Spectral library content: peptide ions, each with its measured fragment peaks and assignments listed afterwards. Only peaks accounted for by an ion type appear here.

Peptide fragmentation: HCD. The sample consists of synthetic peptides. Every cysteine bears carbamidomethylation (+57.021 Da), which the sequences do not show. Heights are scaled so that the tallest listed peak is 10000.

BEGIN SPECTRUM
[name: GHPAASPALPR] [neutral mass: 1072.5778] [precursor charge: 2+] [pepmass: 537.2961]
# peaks
141.102 (101) internal PA-CO
167.093 (1166) a2
169.097 (245) internal PA
195.088 (8789) b2
240.134 (159) internal PAA
272.172 (146) y2
292.141 (169) b3
327.166 (222) internal PAAS
363.178 (301) b4
431.251 (149) y9-H2O++
434.215 (284) b5
440.256 (4099) y9++
521.247 (166) b6
528.289 (141) prec-H2O++
553.346 (684) y5
640.378 (523) y6
711.416 (803) y7
782.453 (524) y8
879.505 (10000) y9
END SPECTRUM
Conf.: 0.99

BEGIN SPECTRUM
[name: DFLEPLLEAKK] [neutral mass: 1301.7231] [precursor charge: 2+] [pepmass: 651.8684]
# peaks
120.081 (342) imm(F)
129.102 (381) y1-H2O
130.086 (131) y1-NH3
147.113 (271) y1
183.149 (253) internal PL-CO
200.139 (260) internal AK
211.144 (431) internal PL
215.139 (660) internal LE-CO
233.165 (270) internal FL-CO
235.108 (6318) a2
243.134 (1759) internal LE
261.160 (282) internal FL
263.102 (8174) b2
275.208 (342) y2
314.171 (191) internal LEA
324.228 (350) internal PLL
329.181 (123) internal EAK
340.186 (135) internal LEP
346.245 (806) y3
348.193 (241) a3
358.174 (235) b3-H2O
376.187 (2483) b3
390.203 (120) internal FLE
399.758 (1545) y7++
427.254 (103) internal LLEA
453.271 (892) internal LEPL
455.274 (649) y8-H2O++
457.277 (181) y4-H2O
475.287 (708) y4
477.233 (159) a4
505.230 (423) b4
520.822 (287) y9++
524.308 (894) internal PLLEA
588.372 (769) y5
594.353 (115) y10++
701.455 (388) y6
780.498 (260) y7-H2O
798.508 (10000) y7
909.540 (1044) y8-H2O
927.551 (2627) y8
1040.635 (1693) y9
END SPECTRUM
Conf.: 0.99

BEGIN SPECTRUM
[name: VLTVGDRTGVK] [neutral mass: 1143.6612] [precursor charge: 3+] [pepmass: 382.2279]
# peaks
129.102 (2025) y1-H2O
130.086 (2168) y1-NH3
147.113 (1643) y1
152.107 (351) y3++
173.129 (10000) internal TV-CO
183.113 (576) internal TV-H2O
185.165 (4839) a2
187.144 (1003) internal LT-CO
197.128 (489) internal LT-H2O
201.123 (652) internal TV
213.160 (810) b2
215.139 (541) internal LT
246.181 (231) y2
296.197 (187) b3-H2O
303.203 (362) y3
329.154 (597) internal GDR
366.704 (432) y7++
404.250 (439) y4
416.237 (762) y8++
428.227 (223) internal VGDR
466.762 (256) y9++
543.328 (387) y5-NH3
560.354 (1377) y5
657.369 (804) y6-H2O
675.379 (352) y6
714.389 (1151) y7-H2O
715.379 (1539) y7-NH3
732.400 (7183) y7
813.458 (218) y8-H2O
814.438 (323) y8-NH3
831.469 (1632) y8
932.517 (630) y9
END SPECTRUM
Conf.: 0.99

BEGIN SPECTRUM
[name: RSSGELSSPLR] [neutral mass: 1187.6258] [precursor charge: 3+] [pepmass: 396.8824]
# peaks
112.087 (336) imm(R-NH3)
147.077 (464) internal SS-CO
157.097 (265) internal SP-CO
157.109 (345) y1-H2O
158.092 (498) y1-NH3
175.072 (254) internal SS
175.119 (3408) y1
183.149 (942) internal PL-CO
185.092 (301) internal SP
187.072 (253) internal GE
193.132 (1273) y3++
211.144 (587) internal PL
227.114 (463) b2-NH3
244.141 (280) b2
271.177 (506) y2-NH3
288.203 (1177) y2
303.178 (238) a3
313.161 (232) b3-H2O
331.173 (560) b3
360.199 (992) a4
367.246 (202) y3-H2O
368.229 (1765) y3-NH3
370.184 (192) b4-H2O
371.166 (280) b4-NH3
385.256 (3901) y3
388.194 (3267) b4
455.263 (333) y4-NH3
472.289 (2468) y4
489.242 (6289) a5
499.227 (388) b5-H2O
500.212 (681) b5-NH3
517.237 (10000) b5
541.308 (373) y5-H2O
559.320 (4365) y5
602.326 (1148) a6
630.320 (728) b6
699.342 (699) b7-H2O
END SPECTRUM
Conf.: 0.99

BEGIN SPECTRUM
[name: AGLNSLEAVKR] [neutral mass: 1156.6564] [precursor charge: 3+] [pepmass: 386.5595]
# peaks
129.066 (1808) b2
143.118 (3193) internal GL-CO
171.113 (1304) internal GL
173.129 (1061) internal SL-CO
174.087 (867) internal NS-CO
175.119 (1512) y1
183.113 (393) internal SL-H2O
184.072 (235) internal NS-H2O
200.139 (231) internal LN-CO
201.123 (626) internal SL
202.082 (1375) internal NS
228.134 (996) internal LN
237.164 (450) y4++
242.150 (508) b3
243.133 (228) internal LE
285.156 (511) internal GLN
292.680 (556) y5-H2O++
297.156 (680) internal LNS-H2O
301.685 (549) y5++
303.214 (1116) y2
315.166 (1084) internal LNS
343.873 (342) y9+++
358.227 (1608) y6++
372.186 (401) internal GLNS
380.885 (297) prec-NH3+++
392.738 (601) y7-H2O++
401.743 (4907) y7++
449.759 (1549) y8-H2O++
450.253 (4578) y8-NH3++
458.764 (10000) y8++
473.320 (4243) y4
506.304 (301) y9-H2O++
506.796 (747) y9-NH3++
515.308 (2234) y9++
534.813 (443) y10-H2O++
535.306 (1311) y10-NH3++
543.817 (5903) y10++
584.351 (520) y5-H2O
602.362 (7139) y5
715.447 (2842) y6
802.479 (2520) y7
899.496 (386) y8-NH3
916.522 (1462) y8
END SPECTRUM
Conf.: 0.99

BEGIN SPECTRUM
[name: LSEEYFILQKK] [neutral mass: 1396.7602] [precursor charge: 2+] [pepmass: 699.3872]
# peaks
120.080 (631) imm(F)
129.102 (1625) y1-H2O
130.086 (554) y1-NH3
136.076 (609) imm(Y)
147.113 (1940) y1
173.128 (1999) a2
183.113 (1251) b2-H2O
199.070 (576) internal SE-H2O
201.123 (2906) b2
217.081 (841) internal SE
233.164 (493) internal FI-CO
242.150 (770) internal LQ
259.090 (1185) internal EE
261.158 (508) internal FI
275.208 (2124) y2
312.154 (2455) b3-H2O
330.164 (897) b3
346.124 (1538) internal SEE
385.256 (778) y3-H2O
403.266 (2047) y3
459.208 (2199) b4
470.284 (711) y7++
509.190 (565) internal SEEY
516.348 (3782) y4
534.811 (949) y8++
590.328 (1832) y9-H2O++
594.279 (992) a5
599.328 (6611) y9++
622.276 (718) b5
629.436 (3113) y5
633.846 (1271) y10-H2O++
642.846 (10000) y10++
690.387 (3480) prec-H2O++
690.880 (4521) prec-NH3++
751.326 (1155) b6-H2O
769.343 (1482) b6
776.504 (5881) y6
864.414 (578) b7-H2O
882.427 (730) b7
939.566 (5980) y7
995.515 (567) b8
1068.608 (3323) y8
1197.649 (2917) y9
1284.681 (2132) y10
END SPECTRUM
Conf.: 0.99